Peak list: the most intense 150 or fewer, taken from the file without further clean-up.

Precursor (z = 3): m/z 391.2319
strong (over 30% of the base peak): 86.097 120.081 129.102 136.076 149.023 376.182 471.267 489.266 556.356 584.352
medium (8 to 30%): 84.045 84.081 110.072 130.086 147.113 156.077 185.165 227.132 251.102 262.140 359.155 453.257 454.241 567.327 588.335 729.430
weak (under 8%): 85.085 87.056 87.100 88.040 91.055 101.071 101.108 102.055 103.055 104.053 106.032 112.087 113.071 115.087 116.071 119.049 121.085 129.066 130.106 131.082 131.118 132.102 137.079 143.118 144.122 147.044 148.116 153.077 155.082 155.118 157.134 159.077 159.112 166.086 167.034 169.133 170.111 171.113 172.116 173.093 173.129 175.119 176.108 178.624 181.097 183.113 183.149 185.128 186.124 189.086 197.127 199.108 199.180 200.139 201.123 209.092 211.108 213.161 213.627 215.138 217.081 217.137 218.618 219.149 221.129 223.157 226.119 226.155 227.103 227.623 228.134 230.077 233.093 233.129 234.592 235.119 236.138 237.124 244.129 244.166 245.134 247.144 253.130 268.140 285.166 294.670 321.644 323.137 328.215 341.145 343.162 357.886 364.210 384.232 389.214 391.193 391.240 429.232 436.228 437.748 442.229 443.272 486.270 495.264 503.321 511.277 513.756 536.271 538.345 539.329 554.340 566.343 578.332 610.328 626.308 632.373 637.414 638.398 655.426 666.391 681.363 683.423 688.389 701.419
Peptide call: QRVSLVLNDK
Match confidence: 0.99
Bonds covered: 8 of 9 | Protein: Class II aldolase/adducin N-terminal domain-containing protein (NEMVEDRAFT_v1g99928, A7S0I1) | Protein positions: 13-22 | Protein's organism: Nematostella vectensis | Measured neutral mass: 1170.674 Da | Order taken from the database: Q1-R2
Interpreted peaks:
84.045  Q-NH3 immonium
84.081  K-NH3 immonium
85.085  K-NH3 immonium iso1
86.097  L/I immonium
87.056  N immonium
87.100  L/I immonium iso1
88.040  D immonium
101.071  a1
101.108  K immonium
112.087  R-NH3 immonium
129.102  y1-H2O
130.086  y1-NH3
130.106  y1-H2O iso1
147.113  y1
148.116  y1 iso1
173.129  SL-CO internal
183.113  SL-H2O internal
185.165  LV-CO internal
200.139  LN-CO internal
201.123  SL internal
213.161  LV internal
227.132  b4-H2O²⁺
227.623  b4-NH3²⁺
228.134  LN internal
230.077  ND internal
236.138  b4²⁺
244.129  y2-H2O
262.140  y2
268.140  b2-NH3
285.166  b2
294.670  y5²⁺
343.162  LND internal
359.155  y3-NH3
376.182  y3
384.232  b3
442.229  VLND internal
443.272  a4
453.257  b4-H2O
454.241  b4-NH3
471.267  b4
489.266  y4
556.356  a5
566.343  b5-H2O
567.327  b5-NH3
584.352  b5
588.335  y5
655.426  a6
666.391  b6-NH3
683.423  b6
701.419  y6

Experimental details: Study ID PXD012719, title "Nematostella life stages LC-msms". Organism: Nematostella vectensis. Eggs dejellied with cysteine; lysis in 8 M urea/ammonium bicarbonate, DTT/iodoacetamide, trypsin digestion, C18 StageTip desalting; nanoUHPLC 180-min gradient on 50 cm PepMap C18, Q Exactive Plus, data-dependent top-15 HCD. Proteolysis: trypsin. The peak lists were processed by MaxQuant, which moves fragments of known charge to their 1+ m/z.